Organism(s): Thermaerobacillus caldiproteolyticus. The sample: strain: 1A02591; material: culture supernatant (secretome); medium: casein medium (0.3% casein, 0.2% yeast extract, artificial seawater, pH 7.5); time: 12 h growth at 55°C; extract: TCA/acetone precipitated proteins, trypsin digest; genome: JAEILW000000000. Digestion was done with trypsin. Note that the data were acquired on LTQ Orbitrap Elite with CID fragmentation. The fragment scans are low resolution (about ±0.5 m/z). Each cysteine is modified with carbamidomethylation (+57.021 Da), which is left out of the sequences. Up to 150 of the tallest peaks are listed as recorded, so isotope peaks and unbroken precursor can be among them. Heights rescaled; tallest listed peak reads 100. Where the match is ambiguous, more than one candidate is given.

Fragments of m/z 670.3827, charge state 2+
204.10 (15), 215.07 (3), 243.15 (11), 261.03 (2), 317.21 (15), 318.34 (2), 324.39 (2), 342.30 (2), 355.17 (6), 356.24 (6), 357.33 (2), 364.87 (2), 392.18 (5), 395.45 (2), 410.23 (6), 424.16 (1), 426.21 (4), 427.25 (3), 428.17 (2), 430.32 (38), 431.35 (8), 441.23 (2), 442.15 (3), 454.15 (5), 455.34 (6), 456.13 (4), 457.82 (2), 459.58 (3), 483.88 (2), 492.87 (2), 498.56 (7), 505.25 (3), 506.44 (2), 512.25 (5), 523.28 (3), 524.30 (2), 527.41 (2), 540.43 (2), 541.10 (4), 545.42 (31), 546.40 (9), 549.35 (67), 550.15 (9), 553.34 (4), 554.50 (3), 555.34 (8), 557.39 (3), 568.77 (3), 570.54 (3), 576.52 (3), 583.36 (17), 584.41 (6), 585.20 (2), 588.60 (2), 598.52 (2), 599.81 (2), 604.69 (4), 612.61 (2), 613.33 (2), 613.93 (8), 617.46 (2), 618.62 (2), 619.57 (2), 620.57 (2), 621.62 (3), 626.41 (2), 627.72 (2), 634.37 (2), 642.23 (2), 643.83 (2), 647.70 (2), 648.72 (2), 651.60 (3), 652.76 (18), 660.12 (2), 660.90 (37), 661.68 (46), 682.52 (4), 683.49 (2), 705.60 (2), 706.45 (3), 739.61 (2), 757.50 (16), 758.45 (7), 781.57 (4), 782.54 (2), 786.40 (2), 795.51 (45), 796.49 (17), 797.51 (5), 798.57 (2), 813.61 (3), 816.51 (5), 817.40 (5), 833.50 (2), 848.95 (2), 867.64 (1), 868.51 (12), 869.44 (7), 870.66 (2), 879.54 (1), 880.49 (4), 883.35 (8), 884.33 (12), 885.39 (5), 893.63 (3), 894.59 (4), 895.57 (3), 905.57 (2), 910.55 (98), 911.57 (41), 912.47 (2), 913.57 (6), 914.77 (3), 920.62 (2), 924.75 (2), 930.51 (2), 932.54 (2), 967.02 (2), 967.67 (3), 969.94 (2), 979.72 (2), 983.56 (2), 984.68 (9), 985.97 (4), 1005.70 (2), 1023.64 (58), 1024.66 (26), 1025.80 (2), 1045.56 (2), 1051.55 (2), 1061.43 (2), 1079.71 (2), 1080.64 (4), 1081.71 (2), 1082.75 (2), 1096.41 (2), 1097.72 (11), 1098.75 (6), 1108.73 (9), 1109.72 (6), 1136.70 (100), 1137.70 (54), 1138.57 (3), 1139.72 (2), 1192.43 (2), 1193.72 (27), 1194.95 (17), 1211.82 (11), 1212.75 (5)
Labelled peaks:
- 204.10: y2
- 317.21: y3
- 430.32: y4
- 545.42: y5
- 757.50: y7
- 913.57: y8
- 984.68: y9
- 1097.72: y10
- 549.35: y10++
- 243.15: b2
- 583.36: b5
- 795.51: b7
- 910.55: b8
- 1023.64: b9
- 1136.70: b10
- 1193.72: b11
- 527.41: y5-H2O
- 1079.71: y10-H2O
- 1080.64: y10-NH3
- 1005.70: b9-H2O
- 555.34: a5
- 1108.73: a10
- 661.68: parent-H2O++
- 431.35: y4 M+1
- 546.40: y5 M+1
- 584.41: b5 M+1
- 758.45: y7 M+1
- 796.49: b7 M+1
- 911.57: b8 M+1
- 1024.66: b9 M+1
- 1081.71: y10-NH3 M+1
- 1098.75: y10 M+1
- 1137.70: b10 M+1
Peptide: IEIARPDDIIGK
Reliability: high
Close rivals: none in contention
Formula: C59H102N16O19; Theoretical neutral mass: 1338.7507 Da; Explained intensity: 65%; Protein's organism: Thermaerobacillus caldiproteolyticus; Order not fixed by the main ion series: I1-E2, P6-D7